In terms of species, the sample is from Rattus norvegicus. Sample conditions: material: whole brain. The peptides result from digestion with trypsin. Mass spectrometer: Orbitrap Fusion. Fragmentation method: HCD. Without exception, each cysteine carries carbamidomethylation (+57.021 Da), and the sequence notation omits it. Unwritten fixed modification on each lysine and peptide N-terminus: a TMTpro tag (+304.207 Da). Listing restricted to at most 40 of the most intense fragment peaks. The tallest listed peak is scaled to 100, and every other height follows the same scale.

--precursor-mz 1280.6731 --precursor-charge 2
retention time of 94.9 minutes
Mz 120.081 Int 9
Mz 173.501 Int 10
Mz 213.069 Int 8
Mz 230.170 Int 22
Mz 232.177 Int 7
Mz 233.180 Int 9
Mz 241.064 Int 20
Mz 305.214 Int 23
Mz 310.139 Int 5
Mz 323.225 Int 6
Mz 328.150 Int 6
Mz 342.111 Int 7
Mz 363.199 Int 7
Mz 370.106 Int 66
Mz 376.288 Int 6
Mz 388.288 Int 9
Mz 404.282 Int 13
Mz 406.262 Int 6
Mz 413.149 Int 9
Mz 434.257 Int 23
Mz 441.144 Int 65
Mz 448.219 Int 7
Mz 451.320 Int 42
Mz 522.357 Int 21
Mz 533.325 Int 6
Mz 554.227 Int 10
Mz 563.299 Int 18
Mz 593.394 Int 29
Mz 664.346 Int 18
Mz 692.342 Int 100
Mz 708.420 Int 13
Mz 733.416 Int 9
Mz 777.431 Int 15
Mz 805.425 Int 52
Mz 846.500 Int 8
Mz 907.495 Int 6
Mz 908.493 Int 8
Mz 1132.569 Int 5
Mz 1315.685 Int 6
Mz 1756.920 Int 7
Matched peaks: [(451.320, "y1+"), (522.357, "y2+"), (593.394, "y3+"), (708.420, "y4+"), (1315.685, "y9+"), (434.257, "b1+"), (563.299, "b2+"), (692.342, "b3+"), (805.425, "b4+"), (1132.569, "b7+"), (406.262, "a1+"), (664.346, "a3+"), (777.431, "a4+"), (310.139, "internal-PET-H2O"), (328.150, "internal-PET"), (120.081, "imm F"), (305.214, "intact tag")]
Suggested sequence: EEEIPETISFEMLDAAK - 0.99
Calculated mass: 2559.3275 Da
Explained intensity: 55%
Observed mass: 2559.332 Da